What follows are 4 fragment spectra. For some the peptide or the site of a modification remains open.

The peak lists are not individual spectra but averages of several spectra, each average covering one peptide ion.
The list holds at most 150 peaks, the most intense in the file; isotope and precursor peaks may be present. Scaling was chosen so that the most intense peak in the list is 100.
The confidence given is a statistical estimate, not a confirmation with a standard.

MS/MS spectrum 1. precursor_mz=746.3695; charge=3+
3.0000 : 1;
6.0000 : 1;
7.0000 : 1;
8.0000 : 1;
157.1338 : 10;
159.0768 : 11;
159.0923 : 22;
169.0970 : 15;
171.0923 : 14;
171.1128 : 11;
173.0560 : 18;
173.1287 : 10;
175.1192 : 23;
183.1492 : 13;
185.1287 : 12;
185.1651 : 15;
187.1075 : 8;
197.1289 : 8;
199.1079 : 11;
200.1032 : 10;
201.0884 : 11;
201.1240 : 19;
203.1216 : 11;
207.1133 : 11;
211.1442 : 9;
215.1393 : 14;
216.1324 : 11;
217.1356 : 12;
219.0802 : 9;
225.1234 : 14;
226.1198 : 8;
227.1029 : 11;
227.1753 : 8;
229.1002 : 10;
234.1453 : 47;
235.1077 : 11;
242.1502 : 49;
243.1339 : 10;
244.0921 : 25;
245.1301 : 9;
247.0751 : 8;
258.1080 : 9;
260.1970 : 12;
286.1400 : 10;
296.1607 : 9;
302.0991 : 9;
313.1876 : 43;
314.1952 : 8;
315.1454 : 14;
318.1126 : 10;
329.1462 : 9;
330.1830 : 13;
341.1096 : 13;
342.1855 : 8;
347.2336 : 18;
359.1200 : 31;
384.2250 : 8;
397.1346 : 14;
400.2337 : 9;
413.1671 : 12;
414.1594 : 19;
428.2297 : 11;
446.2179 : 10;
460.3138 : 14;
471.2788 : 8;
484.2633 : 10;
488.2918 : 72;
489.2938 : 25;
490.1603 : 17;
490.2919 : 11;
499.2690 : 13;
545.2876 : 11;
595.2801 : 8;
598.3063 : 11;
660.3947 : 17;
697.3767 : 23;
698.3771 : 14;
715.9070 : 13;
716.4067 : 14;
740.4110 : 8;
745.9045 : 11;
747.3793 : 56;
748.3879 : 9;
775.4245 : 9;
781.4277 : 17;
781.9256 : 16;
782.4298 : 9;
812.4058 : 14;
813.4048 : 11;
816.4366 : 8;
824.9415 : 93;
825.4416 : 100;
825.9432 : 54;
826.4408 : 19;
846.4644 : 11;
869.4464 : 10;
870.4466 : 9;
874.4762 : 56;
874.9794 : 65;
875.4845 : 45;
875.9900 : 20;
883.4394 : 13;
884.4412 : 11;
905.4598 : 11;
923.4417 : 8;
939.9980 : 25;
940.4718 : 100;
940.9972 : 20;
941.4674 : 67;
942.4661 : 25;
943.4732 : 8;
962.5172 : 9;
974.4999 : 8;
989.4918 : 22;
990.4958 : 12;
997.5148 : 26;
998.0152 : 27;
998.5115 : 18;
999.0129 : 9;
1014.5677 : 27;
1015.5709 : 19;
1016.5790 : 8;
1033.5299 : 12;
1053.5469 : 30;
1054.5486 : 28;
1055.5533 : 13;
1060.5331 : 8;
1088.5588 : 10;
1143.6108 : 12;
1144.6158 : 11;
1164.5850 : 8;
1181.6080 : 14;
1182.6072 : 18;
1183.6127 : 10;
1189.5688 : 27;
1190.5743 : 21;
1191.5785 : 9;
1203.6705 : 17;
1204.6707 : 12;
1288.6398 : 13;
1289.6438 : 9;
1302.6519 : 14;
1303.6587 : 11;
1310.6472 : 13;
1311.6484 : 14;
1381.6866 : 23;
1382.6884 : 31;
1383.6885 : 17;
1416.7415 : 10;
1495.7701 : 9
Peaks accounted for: 234.1453 = y(2), 347.2336 = y(3), 460.3138 = y(4), 660.3947 = y(6), 775.4245 = y(7), 846.4644 = y(8), 1203.6705 = y(11), 715.9070 = y(13)^2+, 781.4277 = y(14)^2+, 824.9415 = y(15)^2+, 874.4762 = y(16)^2+, 939.9980 = y(17)^2+, 997.5148 = y(18)^2+, 173.0560 = b(2), 244.0921 = b(3), 359.1200 = b(4), 490.1603 = b(5), 216.1324 = y(2)-H2O, 816.4366 = y(15)-NH3^2+, 341.1096 = b(4)-H2O, 258.1080 = internal ADA, 302.0991 = internal DAD, 318.1126 = internal ADM, 446.2179 = internal SMAR, 716.4067 = y(13)^2+ M+1, 781.9256 = y(14)^2+ M+1, 782.4298 = y(14)^2+ M+2, 825.4416 = y(15)^2+ M+1, 825.9432 = y(15)^2+ M+2, 826.4408 = y(15)^2+ M+3, 874.9794 = y(16)^2+ M+1, 875.4845 = y(16)^2+ M+2, 875.9900 = y(16)^2+ M+3, 998.0152 = y(18)^2+ M+1, 998.5115 = y(18)^2+ M+2, 999.0129 = y(18)^2+ M+3, 1204.6707 = y(11) M+1
Ranked matches: {"GDADMVSMARPFLADAELLSK": "almost certain, 99%"}
Molecular formula: C96H157N25O32S2

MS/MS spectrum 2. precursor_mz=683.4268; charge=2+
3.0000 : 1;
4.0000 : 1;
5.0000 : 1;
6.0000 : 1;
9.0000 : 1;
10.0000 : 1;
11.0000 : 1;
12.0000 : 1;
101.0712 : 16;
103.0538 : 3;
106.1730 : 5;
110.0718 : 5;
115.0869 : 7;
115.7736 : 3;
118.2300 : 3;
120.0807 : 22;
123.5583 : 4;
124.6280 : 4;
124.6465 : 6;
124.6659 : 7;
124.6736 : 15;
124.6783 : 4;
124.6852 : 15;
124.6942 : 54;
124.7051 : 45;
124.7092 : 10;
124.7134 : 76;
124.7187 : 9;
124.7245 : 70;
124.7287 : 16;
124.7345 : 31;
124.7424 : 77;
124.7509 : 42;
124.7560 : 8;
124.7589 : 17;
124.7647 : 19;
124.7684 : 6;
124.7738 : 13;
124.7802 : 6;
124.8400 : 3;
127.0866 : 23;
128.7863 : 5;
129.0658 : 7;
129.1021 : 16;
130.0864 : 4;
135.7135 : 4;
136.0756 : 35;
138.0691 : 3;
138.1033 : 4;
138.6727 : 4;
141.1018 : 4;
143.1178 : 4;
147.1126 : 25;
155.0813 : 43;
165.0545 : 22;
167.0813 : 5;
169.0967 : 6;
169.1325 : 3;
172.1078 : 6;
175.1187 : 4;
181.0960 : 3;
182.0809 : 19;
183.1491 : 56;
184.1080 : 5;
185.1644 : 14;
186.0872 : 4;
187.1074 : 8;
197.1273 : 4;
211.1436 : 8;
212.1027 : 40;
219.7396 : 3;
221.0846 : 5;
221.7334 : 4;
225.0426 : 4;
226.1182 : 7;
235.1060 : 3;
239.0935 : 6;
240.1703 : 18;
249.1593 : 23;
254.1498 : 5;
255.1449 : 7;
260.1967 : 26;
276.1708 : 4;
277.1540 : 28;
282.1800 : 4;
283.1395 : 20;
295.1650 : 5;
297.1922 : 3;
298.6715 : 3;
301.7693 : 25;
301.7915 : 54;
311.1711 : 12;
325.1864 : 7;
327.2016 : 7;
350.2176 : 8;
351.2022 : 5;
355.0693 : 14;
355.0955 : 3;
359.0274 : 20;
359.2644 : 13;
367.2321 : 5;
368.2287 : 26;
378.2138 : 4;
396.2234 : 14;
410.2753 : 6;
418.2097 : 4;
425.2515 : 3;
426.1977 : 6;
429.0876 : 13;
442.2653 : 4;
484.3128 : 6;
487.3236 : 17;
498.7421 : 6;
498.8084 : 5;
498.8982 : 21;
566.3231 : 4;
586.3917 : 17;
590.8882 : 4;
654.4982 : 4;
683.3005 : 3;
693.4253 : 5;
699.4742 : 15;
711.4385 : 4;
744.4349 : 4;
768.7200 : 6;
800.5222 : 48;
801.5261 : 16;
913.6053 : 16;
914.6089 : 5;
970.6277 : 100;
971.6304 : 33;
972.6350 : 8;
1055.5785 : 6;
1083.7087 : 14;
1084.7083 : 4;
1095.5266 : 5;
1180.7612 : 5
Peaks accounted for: 147.1126 = y(1), 260.1967 = y(2), 359.2644 = y(3), 487.3236 = y(4), 586.3917 = y(5), 699.4742 = y(6), 800.5222 = y(7), 913.6053 = y(8), 970.6277 = y(9), 1083.7087 = y(10), 1180.7612 = y(11), 590.8882 = y(11)^2+, 129.0658 = b(2), 186.0872 = b(3), 283.1395 = b(4), 396.2234 = b(5), 566.3231 = b(7), 129.1021 = y(1)-H2O, 130.0864 = y(1)-NH3, 378.2138 = b(5)-H2O, 101.0712 = a(2), 255.1449 = a(4), 368.2287 = a(5), 226.1182 = internal AGP, 325.1864 = internal GPIG, 327.2016 = internal VQV, 442.2653 = internal TIVQ, 801.5261 = y(7) M+1, 914.6089 = y(8) M+1, 971.6304 = y(9) M+1, 972.6350 = y(9) M+2, 1084.7083 = y(10) M+1
Ranked matches: {"GAGPIGLTIVQVLK": "almost certain, 99%"}
Molecular formula: C63H112N16O17

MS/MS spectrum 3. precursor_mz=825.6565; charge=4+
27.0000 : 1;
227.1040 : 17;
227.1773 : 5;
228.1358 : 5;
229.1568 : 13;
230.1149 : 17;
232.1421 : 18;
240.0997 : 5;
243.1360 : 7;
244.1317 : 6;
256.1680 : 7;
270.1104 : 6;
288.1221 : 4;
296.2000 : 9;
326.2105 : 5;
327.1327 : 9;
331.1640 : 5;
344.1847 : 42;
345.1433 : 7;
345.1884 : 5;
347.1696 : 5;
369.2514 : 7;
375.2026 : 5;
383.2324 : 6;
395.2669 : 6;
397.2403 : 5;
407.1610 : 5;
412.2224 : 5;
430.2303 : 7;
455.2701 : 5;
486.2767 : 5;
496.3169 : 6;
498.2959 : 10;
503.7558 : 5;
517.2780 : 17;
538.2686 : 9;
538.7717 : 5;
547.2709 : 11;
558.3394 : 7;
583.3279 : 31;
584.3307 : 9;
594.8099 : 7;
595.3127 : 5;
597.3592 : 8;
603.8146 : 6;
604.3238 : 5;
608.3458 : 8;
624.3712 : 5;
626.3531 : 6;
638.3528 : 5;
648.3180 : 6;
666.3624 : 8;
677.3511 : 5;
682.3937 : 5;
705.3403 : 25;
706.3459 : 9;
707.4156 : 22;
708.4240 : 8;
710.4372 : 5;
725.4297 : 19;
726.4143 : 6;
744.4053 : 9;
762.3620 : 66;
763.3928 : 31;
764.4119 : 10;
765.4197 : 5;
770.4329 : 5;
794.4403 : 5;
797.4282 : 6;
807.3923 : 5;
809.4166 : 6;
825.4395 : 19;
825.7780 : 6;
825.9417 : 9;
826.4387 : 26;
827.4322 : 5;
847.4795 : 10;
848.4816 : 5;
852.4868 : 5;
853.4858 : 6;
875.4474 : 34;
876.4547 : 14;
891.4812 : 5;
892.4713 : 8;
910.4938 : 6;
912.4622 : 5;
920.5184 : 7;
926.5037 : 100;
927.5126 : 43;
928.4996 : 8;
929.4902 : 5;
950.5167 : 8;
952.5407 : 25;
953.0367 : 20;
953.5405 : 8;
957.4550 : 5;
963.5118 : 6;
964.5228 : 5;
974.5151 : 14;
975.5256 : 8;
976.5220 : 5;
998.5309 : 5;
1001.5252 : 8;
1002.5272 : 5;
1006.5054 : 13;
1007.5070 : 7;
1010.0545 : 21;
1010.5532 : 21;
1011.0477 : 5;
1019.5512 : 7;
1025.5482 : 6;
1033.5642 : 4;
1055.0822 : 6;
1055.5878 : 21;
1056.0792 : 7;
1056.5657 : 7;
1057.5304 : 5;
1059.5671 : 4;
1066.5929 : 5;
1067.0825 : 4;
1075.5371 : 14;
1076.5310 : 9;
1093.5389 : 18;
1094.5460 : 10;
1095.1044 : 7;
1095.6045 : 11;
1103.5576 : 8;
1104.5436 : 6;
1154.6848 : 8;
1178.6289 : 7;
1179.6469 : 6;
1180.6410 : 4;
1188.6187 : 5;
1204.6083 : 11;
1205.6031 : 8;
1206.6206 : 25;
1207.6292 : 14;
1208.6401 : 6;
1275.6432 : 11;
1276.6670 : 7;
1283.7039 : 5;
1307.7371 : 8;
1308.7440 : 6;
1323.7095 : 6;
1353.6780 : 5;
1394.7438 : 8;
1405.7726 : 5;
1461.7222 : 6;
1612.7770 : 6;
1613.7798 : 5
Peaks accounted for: 232.1421 = y(2), 347.1696 = y(3), 517.2780 = y(5), 648.3180 = y(6), 705.3403 = y(7), 762.3620 = y(8), 875.4474 = y(9), 974.5151 = y(10), 1103.5576 = y(11), 1204.6083 = y(12), 1275.6432 = y(13), 744.4053 = b(6), 891.4812 = b(7), 1006.5054 = b(8), 503.7558 = b(8)^2+, 1093.5389 = b(9), 547.2709 = b(9)^2+, 1206.6206 = b(10), 603.8146 = b(10)^2+, 677.3511 = b(11)^2+, 1612.7770 = b(14), 597.3592 = b(5)-H2O, 1075.5371 = b(9)-H2O, 538.2686 = b(9)-H2O^2+, 1188.6187 = b(10)-H2O, 594.8099 = b(10)-H2O^2+, 1178.6289 = a(10), 228.1358 = internal IGG, 270.1104 = internal GDP, 407.1610 = internal FSGD, 538.7717 = b(9)-H2O^2+ M+1, 595.3127 = b(10)-H2O^2+ M+1, 604.3238 = b(10)^2+ M+1, 706.3459 = y(7) M+1, 876.4547 = y(9) M+1, 975.5256 = y(10) M+1, 976.5220 = y(10) M+2, 1007.5070 = b(8) M+1, 1076.5310 = b(9)-H2O M+1, 1094.5460 = b(9) M+1, 1104.5436 = y(11) M+1, 1179.6469 = a(10) M+1, 1180.6410 = a(10) M+2, 1205.6031 = y(12) M+1, 1207.6292 = b(10) M+1, 1208.6401 = b(10) M+2, 1276.6670 = y(13) M+1, 1613.7798 = b(14) M+1
Ranked matches: {"FLRTPEFDSLFSGDPIW[+15.9949]ATEVIGGMGLDGR": "more likely than not, 70%", "FLRTPEFDSLFSGDP[+15.9949]IWATEVIGGMGLDGR": "less likely, 25%"}

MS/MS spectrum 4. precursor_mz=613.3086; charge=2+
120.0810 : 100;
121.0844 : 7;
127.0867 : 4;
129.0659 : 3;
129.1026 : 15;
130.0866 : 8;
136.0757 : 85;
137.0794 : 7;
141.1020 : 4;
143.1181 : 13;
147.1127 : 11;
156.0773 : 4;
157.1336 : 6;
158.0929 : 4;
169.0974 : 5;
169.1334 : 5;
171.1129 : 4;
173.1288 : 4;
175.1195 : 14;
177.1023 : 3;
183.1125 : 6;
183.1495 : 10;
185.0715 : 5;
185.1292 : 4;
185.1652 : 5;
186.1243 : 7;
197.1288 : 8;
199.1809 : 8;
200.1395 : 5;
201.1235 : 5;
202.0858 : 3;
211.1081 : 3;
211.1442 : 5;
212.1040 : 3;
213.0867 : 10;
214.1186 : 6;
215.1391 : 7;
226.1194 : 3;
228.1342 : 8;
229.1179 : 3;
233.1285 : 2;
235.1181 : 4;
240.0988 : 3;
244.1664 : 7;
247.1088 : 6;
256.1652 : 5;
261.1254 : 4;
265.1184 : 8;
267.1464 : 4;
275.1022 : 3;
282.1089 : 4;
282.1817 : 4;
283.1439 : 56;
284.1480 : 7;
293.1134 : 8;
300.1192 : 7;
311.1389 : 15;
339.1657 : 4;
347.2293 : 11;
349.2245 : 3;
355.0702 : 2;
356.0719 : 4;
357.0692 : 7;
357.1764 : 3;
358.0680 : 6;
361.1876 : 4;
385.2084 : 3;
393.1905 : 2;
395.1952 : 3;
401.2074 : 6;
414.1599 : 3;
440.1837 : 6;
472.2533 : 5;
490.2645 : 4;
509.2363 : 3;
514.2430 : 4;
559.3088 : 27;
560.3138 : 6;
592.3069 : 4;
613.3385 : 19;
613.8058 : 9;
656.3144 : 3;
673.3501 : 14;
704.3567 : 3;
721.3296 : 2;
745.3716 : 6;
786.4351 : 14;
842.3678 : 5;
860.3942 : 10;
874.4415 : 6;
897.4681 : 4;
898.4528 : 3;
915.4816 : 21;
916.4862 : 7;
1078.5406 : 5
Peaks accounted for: 147.1127 = y(1), 347.2293 = y(3), 559.3088 = y(5), 673.3501 = y(6), 786.4351 = y(7), 915.4816 = y(8), 1078.5406 = y(9), 311.1389 = b(2), 440.1837 = b(3), 129.1026 = y(1)-H2O, 130.0866 = y(1)-NH3, 385.2084 = y(7)-NH3^2+, 897.4681 = y(8)-H2O, 898.4528 = y(8)-NH3, 283.1439 = a(2), 173.1288 = internal SI-CO, 183.1125 = internal SI-H2O, 200.1395 = internal IN-CO, 201.1235 = internal SI, 212.1040 = internal NP, 213.0867 = internal PD, 228.1342 = internal IN, 265.1184 = internal YE-CO, 275.1022 = internal YE-H2O, 282.1089 = internal PDS-H2O, 293.1134 = internal YE, 300.1192 = internal PDS, 339.1657 = internal EIN-H2O, 357.1764 = internal EIN, 414.1599 = internal NPDS, 120.0810 = imm(F), 136.0757 = imm(Y), 121.0844 = imm(F) M+1, 137.0794 = imm(Y) M+1, 284.1480 = a(2) M+1, 560.3138 = y(5) M+1, 916.4862 = y(8) M+1
Ranked matches: {"FYEINPDSIK": "almost certain, 99%"}
Molecular formula: C57H84N12O18

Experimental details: Derived from Escherichia coli. The peptide ions were fragmented by HCD.